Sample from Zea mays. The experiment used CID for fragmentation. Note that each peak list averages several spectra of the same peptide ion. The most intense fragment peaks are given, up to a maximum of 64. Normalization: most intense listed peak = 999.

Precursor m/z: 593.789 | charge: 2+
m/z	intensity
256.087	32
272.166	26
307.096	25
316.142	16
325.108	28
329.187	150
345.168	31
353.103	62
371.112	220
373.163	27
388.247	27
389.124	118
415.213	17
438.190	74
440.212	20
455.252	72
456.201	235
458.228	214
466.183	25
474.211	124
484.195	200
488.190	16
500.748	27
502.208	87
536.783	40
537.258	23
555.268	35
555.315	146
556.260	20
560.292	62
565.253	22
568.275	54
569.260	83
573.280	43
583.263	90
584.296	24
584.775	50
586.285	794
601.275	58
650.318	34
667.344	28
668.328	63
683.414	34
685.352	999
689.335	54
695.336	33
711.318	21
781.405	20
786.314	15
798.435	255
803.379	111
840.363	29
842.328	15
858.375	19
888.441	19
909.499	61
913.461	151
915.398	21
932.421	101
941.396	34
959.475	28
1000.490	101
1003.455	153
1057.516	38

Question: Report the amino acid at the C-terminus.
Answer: R, arginine.

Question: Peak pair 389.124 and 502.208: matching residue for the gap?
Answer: Spacing 113.084 -> leucine or isoleucine (L/I), residue mass 113.084.

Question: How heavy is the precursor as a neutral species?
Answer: A neutral mass of 1185.563 Da follows from (m/z − 1.00728) × 2.

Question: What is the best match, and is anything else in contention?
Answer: EGSDIVQEGPR
Match probability: 99%

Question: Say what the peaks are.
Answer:
b3-H2O	256.087
y2	272.166
int. SDI	316.142
y3	329.187
b4-H2O	371.112
int. GSDI	373.163
b4	389.124
int. SDIV	415.213
y4-H2O	440.212
y4	458.228
a5	474.211
b5-H2O	484.195
y9 2+	500.748
b5	502.208
y5-H2O	568.275
y5-NH3	569.260
a6	573.280
b6-H2O	583.263
precursor-H2O 2+	584.775
y5	586.285
b6	601.275
y6-H2O	667.344
y6-NH3	668.328
y6	685.352
b7-H2O	711.318
y7-NH3	781.405
y7	798.435
b8-H2O	840.363
b8	858.375
y8	913.461
b9	915.398
y9	1000.490
y10	1057.516

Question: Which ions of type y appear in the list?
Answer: y2, y3, y4, y5, y6, y7, y8, y9 and y10.

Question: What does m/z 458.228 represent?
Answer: mz=458.228; ion=y4; description=the last 4 residues (EGPR), charge 1+